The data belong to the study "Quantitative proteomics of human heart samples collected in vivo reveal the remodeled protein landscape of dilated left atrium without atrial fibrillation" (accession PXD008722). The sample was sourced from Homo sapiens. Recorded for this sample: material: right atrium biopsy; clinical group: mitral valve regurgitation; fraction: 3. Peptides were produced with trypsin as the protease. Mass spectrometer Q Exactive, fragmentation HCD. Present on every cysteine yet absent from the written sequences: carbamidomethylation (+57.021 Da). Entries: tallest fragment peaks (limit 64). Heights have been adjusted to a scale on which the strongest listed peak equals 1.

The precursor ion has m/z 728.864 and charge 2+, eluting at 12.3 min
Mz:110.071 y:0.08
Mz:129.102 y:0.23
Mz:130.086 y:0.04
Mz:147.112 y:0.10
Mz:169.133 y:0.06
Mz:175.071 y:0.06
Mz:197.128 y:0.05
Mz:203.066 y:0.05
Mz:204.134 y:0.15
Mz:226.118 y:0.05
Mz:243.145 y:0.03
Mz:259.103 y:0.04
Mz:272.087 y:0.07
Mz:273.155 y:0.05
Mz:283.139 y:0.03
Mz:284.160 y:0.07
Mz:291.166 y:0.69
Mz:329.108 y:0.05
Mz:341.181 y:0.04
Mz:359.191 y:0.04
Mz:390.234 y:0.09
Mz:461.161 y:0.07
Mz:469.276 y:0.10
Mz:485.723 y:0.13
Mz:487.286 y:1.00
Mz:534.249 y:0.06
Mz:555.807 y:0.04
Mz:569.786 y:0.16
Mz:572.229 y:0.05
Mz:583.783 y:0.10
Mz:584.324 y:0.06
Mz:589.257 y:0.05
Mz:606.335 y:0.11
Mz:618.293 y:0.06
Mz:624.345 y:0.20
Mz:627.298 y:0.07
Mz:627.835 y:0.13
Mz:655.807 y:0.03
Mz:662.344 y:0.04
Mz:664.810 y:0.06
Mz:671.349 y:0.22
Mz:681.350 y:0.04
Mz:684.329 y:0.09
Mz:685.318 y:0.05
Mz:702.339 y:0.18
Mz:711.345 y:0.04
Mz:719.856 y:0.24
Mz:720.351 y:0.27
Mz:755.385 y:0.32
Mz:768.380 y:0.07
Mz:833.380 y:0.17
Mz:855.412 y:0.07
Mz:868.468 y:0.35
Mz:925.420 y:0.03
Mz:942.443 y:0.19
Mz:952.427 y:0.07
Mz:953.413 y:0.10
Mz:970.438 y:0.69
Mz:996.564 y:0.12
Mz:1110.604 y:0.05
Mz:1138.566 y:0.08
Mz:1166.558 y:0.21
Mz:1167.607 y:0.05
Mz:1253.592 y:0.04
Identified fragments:
Imm-H	110.07
y1-H2O	129.10
y1-NH3	130.09
y1	147.11
PV-CO internal	169.13
a2	175.07
PV internal	197.13
b2	203.07
y2	204.13
NK internal	243.15
SGN internal	259.10
b3-H2O	272.09
y3-H2O	273.16
PVS internal	284.16
y3	291.17
b4-H2O	329.11
PVSG internal	341.18
y4	390.23
b5	461.16
y5-H2O	469.28
b9++	485.72
y5	487.29
b10++	534.25
y10++	555.81
b6-NH3	572.23
b11++	583.78
b6	589.26
y6-H2O	606.34
b12-H2O++	618.29
y6	624.35
b12++	627.30
y12++	627.84
b13++	655.81
y13-H2O++	662.34
y13++	671.35
b7-H2O	684.33
b7-NH3	685.32
b7	702.34
precursor-H2O++	719.86
precursor-NH3++	720.35
y7	755.39
b8	833.38
y8	868.47
a9	942.44
b9-H2O	952.43
b9-NH3	953.41
b9	970.44
y9	996.56
y10	1110.60
a11	1138.57
b11	1166.56
b12	1253.59
Peptide call: DSSGNKIMHPVSGK
Chance of being right: 99%
Formula: C60H101N19O21S
Calculated mass: 1455.7140 Da
Intensity explained: 92%
Cleavages seen: 12 of 13
Protein match: ADP-ribose pyrophosphatase, mitochondrial (NUDT9, Q9BW91)
Location: 181-194
Observed mass: 1455.713 Da
Residues the ladder does not order: S3-G4